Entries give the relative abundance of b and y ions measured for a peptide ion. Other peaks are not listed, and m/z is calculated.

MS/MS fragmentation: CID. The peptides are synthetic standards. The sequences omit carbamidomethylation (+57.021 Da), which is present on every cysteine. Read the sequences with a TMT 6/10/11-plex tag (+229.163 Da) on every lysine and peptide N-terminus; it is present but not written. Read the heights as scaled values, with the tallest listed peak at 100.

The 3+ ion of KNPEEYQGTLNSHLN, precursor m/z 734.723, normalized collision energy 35
351.24 6 b2²⁺
383.20 4 y3
464.29 11 b4²⁺
470.24 3 y4
528.81 21 b5²⁺
584.28 3 y5
587.43 3 b1
610.34 11 b6²⁺
638.30 62 y11²⁺
674.37 20 b7²⁺
697.36 6 y6
701.47 3 b2
702.82 14 y12²⁺
753.40 17 b9²⁺
798.52 3 b3
809.95 31 b10²⁺
855.43 6 y8
866.97 66 b11²⁺
910.48 100 b12²⁺
979.01 17 b13²⁺
1056.61 1 b5
1146.55 1 y10
1219.67 1 b6

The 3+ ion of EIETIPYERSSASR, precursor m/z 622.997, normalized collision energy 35
175.12 3 y1
262.15 3 y2
332.18 41 y6²⁺
333.19 5 y3
359.21 30 b1
396.70 3 y7²⁺
420.22 8 y4
472.30 25 b2
507.25 31 y5
526.76 27 y9²⁺
583.30 17 y10²⁺
601.34 91 b3
633.83 59 y11²⁺
663.35 6 y6
680.87 12 b9²⁺
698.35 27 y12²⁺
702.39 100 b4
724.39 3 b10²⁺
754.89 91 y13²⁺
767.90 5 b11²⁺
792.40 3 y7
803.42 16 b12²⁺
815.47 64 b5
846.94 58 b13²⁺
1052.51 6 y9
1075.59 3 b7
1204.63 6 b8

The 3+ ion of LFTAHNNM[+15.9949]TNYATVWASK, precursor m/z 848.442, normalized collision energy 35
343.25 5 b1
360.72 4 y4²⁺
376.28 17 y1
400.24 2 b5²⁺
410.25 1 y5²⁺
457.26 5 b6²⁺
463.31 30 y2
490.32 4 b2
514.28 7 b7²⁺
534.34 35 y3
587.80 15 b8²⁺
591.37 16 b3
634.85 2 y9²⁺
638.32 5 b9²⁺
662.41 7 b4
685.37 9 y10²⁺
695.34 26 b10²⁺
720.42 100 y4
758.89 2 y11²⁺
776.87 57 b11²⁺
799.47 15 b5
812.39 63 b12²⁺
815.91 12 y12²⁺
819.49 26 y5
862.92 22 b13²⁺
872.93 4 y13²⁺
912.45 26 b14²⁺
913.51 17 b6
920.54 31 y6
941.46 2 y14²⁺
976.98 4 y15²⁺
991.58 27 y7
1005.49 21 b15²⁺
1027.55 6 b7
1041.01 35 b16²⁺
1084.53 4 b17²⁺
1154.64 7 y8
1174.59 1 b8
1268.68 4 y9
1275.64 1 b9
1369.73 2 y10

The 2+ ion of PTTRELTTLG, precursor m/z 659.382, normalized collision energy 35
290.17 2 y3
391.22 1 y4
407.73 13 b5²⁺
428.27 5 b2
464.28 14 b6²⁺
504.30 3 y5
514.80 15 b7²⁺
529.32 10 b3
565.32 75 b8²⁺
621.87 100 b9²⁺
633.35 6 y6
685.42 3 b4
789.45 4 y7
814.46 5 b5
890.49 5 y8
927.55 6 b6
991.54 4 y9
1028.59 8 b7
1129.64 7 b8

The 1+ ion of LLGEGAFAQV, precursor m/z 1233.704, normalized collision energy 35
456.34 12 b2
513.36 7 b3
642.40 32 b4
699.42 22 b5
770.46 53 b6
778.37 3 y8
891.46 6 y9
917.53 80 b7
988.57 83 b8
1116.63 100 b9

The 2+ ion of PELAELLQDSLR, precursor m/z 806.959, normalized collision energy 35
288.20 4 y2
375.24 65 y3
456.27 58 b2
490.26 8 y4
569.35 38 b3
579.33 8 y10²⁺
618.32 23 y5
640.39 38 b4
643.85 12 y11²⁺
731.40 42 y6
769.43 100 b5
844.49 42 y7
882.51 65 b6
973.53 31 y8
995.60 54 b7
1044.57 46 y9
1123.66 27 b8
1157.65 65 y10
1238.68 88 b9
1286.70 8 y11
1325.71 19 b10
1438.80 15 b11

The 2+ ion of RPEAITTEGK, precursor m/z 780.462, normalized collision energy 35
376.28 6 y1
386.27 40 b1
398.75 1 b5²⁺
433.30 55 y2
483.32 5 b2
499.80 1 b7²⁺
562.34 8 y3
564.32 1 b8²⁺
587.83 2 y9²⁺
612.37 30 b3
663.39 13 y4
683.40 11 b4
764.44 26 y5
796.49 6 b5
877.52 9 y6
897.54 4 b6
948.56 44 y7
998.58 2 b7
1077.60 2 y8
1127.63 40 b8
1174.65 100 y9
1184.65 5 b9

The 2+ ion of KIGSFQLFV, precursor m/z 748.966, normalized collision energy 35
265.15 1 y2
422.79 2 b4²⁺
496.32 6 b5²⁺
560.35 97 b6²⁺
587.43 6 b1
616.89 92 b7²⁺
690.43 100 b8²⁺
700.51 3 b2
740.40 7 y6
757.53 1 b3
844.57 2 b4
910.50 1 y8
991.63 4 b5
1119.69 5 b6
1232.78 3 b7